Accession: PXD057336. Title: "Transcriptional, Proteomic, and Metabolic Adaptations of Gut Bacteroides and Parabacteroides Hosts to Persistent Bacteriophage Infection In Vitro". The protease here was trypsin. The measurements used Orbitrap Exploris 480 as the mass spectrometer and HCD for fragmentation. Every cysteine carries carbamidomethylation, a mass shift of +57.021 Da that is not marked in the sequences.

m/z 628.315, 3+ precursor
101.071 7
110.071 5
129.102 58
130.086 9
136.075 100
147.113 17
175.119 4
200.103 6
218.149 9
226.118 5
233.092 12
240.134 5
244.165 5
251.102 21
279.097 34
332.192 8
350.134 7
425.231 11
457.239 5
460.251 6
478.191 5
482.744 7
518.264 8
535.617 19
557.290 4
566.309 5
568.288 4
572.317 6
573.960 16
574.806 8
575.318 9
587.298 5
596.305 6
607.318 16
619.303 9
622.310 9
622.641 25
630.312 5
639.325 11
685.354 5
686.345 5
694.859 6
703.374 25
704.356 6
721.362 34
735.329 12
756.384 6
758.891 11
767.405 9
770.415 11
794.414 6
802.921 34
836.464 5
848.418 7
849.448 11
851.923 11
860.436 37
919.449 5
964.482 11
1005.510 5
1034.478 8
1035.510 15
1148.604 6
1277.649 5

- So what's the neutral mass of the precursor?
  1881.923 Da, calculated as (m/z − 1.00728) × 3.

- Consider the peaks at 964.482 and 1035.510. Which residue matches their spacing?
  The difference is 71.028, which corresponds to alanine (A), residue mass 71.037.

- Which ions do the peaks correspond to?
  147.113 (y1), 218.149 (y2), 332.192 (y3), 460.251 (y4), 607.318 (y5), 721.362 (y6), 849.448 (y7), 425.231 (y7^2+), 964.482 (y8), 482.744 (y8^2+), 1035.510 (y9), 518.264 (y9^2+), 1148.604 (y10), 574.806 (y10^2+), 1277.649 (y11), 639.325 (y11^2+), 703.374 (y12^2+), 767.405 (y13^2+), 802.921 (y14^2+), 535.617 (y14^3+), 860.436 (y15^2+), 573.960 (y15^3+), 279.097 (b2), 350.134 (b3), 478.191 (b4), 735.329 (b6), 848.418 (b7), 919.449 (b8), 1034.478 (b9), 129.102 (y1-H2O), 130.086 (y1-NH3), 694.859 (y12-NH3^2+), 758.891 (y13-NH3^2+), 794.414 (y14-NH3^2+), 851.923 (y15-NH3^2+), 251.102 (a2), 622.310 (p-H2O^3+), 622.641 (p-NH3^3+), 200.103 (AQ internal), 457.239 (AQKE internal), 101.071 (imm(Q)), 136.075 (imm(Y))

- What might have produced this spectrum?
  YDAQKEIADKNFQNAK 99%